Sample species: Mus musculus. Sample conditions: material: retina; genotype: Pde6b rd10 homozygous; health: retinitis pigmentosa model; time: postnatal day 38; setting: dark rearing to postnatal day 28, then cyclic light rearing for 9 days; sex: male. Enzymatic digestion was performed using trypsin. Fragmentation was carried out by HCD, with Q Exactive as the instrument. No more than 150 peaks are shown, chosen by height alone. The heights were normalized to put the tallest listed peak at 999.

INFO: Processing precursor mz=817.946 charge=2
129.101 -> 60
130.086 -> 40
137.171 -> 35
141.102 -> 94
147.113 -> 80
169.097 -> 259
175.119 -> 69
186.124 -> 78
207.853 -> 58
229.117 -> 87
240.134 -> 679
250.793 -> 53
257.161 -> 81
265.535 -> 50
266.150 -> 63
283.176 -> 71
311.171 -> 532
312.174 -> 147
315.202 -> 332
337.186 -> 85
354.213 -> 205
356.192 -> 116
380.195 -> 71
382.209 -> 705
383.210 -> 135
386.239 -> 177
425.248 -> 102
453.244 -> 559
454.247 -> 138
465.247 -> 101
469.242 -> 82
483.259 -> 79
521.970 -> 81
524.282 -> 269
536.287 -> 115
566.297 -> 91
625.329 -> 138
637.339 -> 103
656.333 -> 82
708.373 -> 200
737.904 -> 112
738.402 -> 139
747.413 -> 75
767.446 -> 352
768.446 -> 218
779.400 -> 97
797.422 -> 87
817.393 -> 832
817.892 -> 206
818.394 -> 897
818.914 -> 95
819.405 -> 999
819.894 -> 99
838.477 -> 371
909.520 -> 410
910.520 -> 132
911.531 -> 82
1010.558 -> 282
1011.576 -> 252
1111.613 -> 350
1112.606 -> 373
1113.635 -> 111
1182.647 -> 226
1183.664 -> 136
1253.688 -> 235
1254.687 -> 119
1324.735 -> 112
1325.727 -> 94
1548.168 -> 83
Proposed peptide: AAPAAAATTAAPAAAAAPAK
P(correct): 98%
Competing matches: none
Mods: none
Formula: C71H119N21O23
Calculated mass: 1633.8788 Da
Backbone bonds with an ion: 12 of 19
Protein match: Large ribosomal subunit protein uL10 (Rplp0, P14869)
Cleavage: one end was not made by the enzyme
Stretches of unproven order: A1-P3, P12-A16, P18-A19
Peak annotations: 382.209 = b(5), 240.134 = b(3), 453.244 = b(6), 311.171 = b(4), 909.520 = y(11), 838.477 = y(10), 767.446 = y(9), 1111.613 = y(13), 315.202 = y(3), 1010.558 = y(12), 524.282 = b(7), 169.097 = internal-AP, 1253.688 = y(15), 1182.647 = y(14), 768.446 = y(9) isotope, 354.213 = a(5), 708.373 = b(9)-18, 386.239 = y(4), 312.174 = b(4) isotope, 738.402 = y(18)-17^2+, 454.247 = b(6) isotope, 625.329 = b(8), 383.210 = b(5) isotope, 910.520 = y(11) isotope, 1254.687 = y(15) isotope, 737.904 = y(18)-18^2+, 425.248 = a(6), 779.400 = b(10)-18, 141.102 = internal-AP-28, 797.422 = b(10), 911.531 = y(11) 2nd isotope, 147.113 = y(1), 483.259 = internal-PAAAAT, 283.176 = a(4), 129.101 = y(1)-18, 130.086 = y(1)-17